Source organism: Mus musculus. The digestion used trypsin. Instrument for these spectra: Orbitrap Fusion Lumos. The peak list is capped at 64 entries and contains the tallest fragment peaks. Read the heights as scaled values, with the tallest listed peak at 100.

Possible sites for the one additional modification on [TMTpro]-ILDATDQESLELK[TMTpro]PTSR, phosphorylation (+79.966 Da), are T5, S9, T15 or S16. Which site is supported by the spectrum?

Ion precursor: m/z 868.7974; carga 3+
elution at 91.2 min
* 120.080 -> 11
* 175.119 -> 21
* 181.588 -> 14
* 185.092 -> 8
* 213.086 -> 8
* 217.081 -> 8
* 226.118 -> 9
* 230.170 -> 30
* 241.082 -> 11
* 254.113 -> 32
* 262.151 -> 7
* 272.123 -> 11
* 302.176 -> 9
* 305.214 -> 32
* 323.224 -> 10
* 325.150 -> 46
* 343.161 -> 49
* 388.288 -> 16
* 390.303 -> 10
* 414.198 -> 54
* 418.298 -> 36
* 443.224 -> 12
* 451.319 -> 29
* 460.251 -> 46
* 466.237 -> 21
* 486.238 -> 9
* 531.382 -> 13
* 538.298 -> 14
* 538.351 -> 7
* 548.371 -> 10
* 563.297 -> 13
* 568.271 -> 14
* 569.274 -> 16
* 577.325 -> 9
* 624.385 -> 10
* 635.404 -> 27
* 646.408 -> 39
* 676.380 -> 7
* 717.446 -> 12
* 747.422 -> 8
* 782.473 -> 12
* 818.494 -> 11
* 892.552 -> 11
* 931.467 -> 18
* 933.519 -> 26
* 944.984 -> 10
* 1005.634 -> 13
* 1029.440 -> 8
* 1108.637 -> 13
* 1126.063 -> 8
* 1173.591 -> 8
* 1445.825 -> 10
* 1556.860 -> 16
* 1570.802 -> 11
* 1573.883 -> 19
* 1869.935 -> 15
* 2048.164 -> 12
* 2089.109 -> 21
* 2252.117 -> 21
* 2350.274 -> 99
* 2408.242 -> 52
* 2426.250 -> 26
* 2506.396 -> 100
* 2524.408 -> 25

The site of modification is S9; the peptide is [TMTpro]-ILDATDQES[Phospho]LELK[TMTpro]PTSR. b5+ at 818.494 and b6+ at 933.519 will fit S9 but will not fit T5. On the basis of y4+ at 460.251, y5+ at 892.552 and y6+ at 1005.634, the site that fits is S9, not T15. Ion(s) y4+ at 460.251, y5+ at 892.552 and y6+ at 1005.634: match for S9, no match for S16.

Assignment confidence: 0.99
Annotated peaks: 175.119 y1+; 262.151 y2+; 305.214 tag ion; 390.303 a1+; 418.298 b1+; 443.224 y4-NH3+; 460.251 y4+; 531.382 b2+; 624.385 y8++; 646.408 b3+; 717.446 b4+; 818.494 b5+; 892.552 y5+; 933.519 b6+; 1005.634 y6+; 1173.591 b8-NH3+; 1445.825 y10-H3PO4+; 1573.883 y11-H3PO4+; 1869.935 y13-H2O+; 2089.109 y16-H3PO4+